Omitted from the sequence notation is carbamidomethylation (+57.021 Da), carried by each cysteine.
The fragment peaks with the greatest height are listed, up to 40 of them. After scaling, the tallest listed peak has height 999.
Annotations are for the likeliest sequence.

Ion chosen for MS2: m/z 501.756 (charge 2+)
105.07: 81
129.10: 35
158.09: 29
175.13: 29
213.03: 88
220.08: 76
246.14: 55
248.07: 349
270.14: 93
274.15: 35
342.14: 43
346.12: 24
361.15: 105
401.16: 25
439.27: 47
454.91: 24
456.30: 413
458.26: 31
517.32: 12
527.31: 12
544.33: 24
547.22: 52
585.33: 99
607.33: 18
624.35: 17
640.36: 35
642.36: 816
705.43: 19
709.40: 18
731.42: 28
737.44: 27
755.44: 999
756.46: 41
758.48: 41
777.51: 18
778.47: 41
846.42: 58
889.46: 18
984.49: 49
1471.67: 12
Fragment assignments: 456.30 -> y4, 585.33 -> y5, 642.36 -> y6, 755.44 -> y7, 248.07 -> b2, 361.15 -> b3, 547.22 -> b5, 158.09 -> y1-NH3, 439.27 -> y4-NH3, 624.35 -> y6-H2O, 737.44 -> y7-H2O, 220.08 -> a2
Best candidate: SCLGEPLAR
ID confidence: 99%
Theoretical neutral mass: 1001.4964 Da
Bond coverage: 4 of 8
Neutral mass: 1001.497 Da

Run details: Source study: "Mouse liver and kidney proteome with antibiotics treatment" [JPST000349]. Sample organism: Mus musculus. Proteins were digested with trypsin. Spectra were acquired on TripleTOF 5600.